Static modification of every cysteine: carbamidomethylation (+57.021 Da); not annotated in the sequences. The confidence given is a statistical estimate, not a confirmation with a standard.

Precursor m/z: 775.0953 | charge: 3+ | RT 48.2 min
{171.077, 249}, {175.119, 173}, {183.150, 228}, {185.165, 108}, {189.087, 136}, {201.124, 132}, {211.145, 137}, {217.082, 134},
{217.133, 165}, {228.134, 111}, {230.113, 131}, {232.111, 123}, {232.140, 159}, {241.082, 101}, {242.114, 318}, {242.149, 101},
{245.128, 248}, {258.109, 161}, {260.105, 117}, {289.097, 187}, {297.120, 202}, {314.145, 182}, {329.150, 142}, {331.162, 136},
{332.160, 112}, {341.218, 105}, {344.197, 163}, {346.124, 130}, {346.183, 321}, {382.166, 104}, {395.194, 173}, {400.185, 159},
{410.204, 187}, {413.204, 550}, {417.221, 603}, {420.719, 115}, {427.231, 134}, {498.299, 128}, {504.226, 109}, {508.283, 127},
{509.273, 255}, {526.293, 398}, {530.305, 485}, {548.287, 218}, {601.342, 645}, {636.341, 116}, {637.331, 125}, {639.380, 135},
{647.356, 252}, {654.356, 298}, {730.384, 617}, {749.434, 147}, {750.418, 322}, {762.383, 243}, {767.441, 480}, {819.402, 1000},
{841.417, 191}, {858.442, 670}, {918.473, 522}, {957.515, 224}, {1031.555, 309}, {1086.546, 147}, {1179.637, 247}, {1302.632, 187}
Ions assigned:
y4: 548.29
y5: 647.36
y6: 762.38
y7: 819.40
y7^2: 410.20
y8: 918.47
y9: 1031.56
b3: 314.15
b4: 427.23
b5: 526.29
b6: 654.36
b7: 767.44
b11: 1179.64
b3-17: 297.12
b5-18: 508.28
b5-17: 509.27
b6-18: 636.34
b6-17: 637.33
b7-18: 749.43
b7-17: 750.42
int. LP-28: 183.15
int. IS: 201.12
int. LP: 211.15
int. VQ: 228.13
int. VC-28: 232.11
int. QL: 242.15
int. VC: 260.11
int. CQ: 289.10
int. QLV: 341.22
int. PISD: 413.20
Proposed sequence: QGQLVQLPISDILVGDVCQIK
Est. probability: 99%
PTMs: only the fixed ones; Formula: C102H175N27O32S; Error: +1.0 ppm; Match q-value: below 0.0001; Protein match: Calcium-transporting ATPase (EmuJ_001191500, A0A068XUQ1); Precursor neutral mass: 2322.264 Da; Stretches of unproven order: Q1-Q3, P8-D11, C18-K21

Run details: In terms of species, the sample is from Echinococcus multilocularis. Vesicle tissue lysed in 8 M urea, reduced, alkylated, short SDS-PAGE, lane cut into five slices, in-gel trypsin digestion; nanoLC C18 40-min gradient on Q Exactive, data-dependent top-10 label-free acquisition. Recorded for this sample: material: metacestode vesicle tissue; method: nanoLC C18, Q Exactive, data-dependent label-free. Digestion protease: trypsin. Frag. method: HCD.